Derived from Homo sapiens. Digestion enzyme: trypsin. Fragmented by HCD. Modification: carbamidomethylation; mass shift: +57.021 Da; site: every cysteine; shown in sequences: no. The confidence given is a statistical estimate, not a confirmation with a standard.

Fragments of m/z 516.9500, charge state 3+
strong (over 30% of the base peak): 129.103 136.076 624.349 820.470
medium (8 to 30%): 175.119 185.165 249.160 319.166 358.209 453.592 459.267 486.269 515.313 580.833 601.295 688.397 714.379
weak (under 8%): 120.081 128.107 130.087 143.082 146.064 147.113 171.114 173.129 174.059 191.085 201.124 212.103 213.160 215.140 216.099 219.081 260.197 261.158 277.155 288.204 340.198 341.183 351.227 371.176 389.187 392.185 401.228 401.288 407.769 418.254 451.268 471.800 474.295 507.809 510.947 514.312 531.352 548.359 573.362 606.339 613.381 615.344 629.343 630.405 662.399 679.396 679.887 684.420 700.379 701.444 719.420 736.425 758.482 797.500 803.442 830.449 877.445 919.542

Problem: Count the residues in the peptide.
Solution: Its length is 13 residues.

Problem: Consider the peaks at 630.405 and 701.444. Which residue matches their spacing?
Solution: Gap: 71.039 | Match: alanine (A) | Residue mass: 71.037

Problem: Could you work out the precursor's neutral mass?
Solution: (m/z − 1.00728) × 3 = 1547.828 Da.

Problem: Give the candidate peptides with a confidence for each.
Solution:
* [+42.0106]-MKSMSQLAVLSRR	99%

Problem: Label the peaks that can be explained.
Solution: 624.349 [y11²⁺], 688.397 [y12²⁺], 185.165 [internal VL-CO], 580.833 [y10²⁺], 459.267 [y12³⁺], 515.313 [y9²⁺], 175.119 [y1], 213.160 [internal VL], 615.344 [y11-H2O²⁺], 146.064 [a1], 510.947 [precursor-H2O³⁺], 679.887 [y12-NH3²⁺], 684.420 [y6-NH3], 201.124 [internal LS], 514.312 [y4-NH3], 371.176 [b3-H2O], 174.059 [b1], 389.187 [b3], 679.396 [y12-H2O²⁺], 171.114 [internal AV], 613.381 [y5-NH3], 219.081 [internal SM], 797.500 [y7-NH3], 701.444 [y6], 191.085 [internal SM-CO], 418.254 [y3], 401.228 [y3-NH3], 173.129 [internal LS-CO], 351.227 [y6²⁺], 216.099 [internal SQ], 630.405 [y5], 407.769 [y7²⁺], 471.800 [y8²⁺]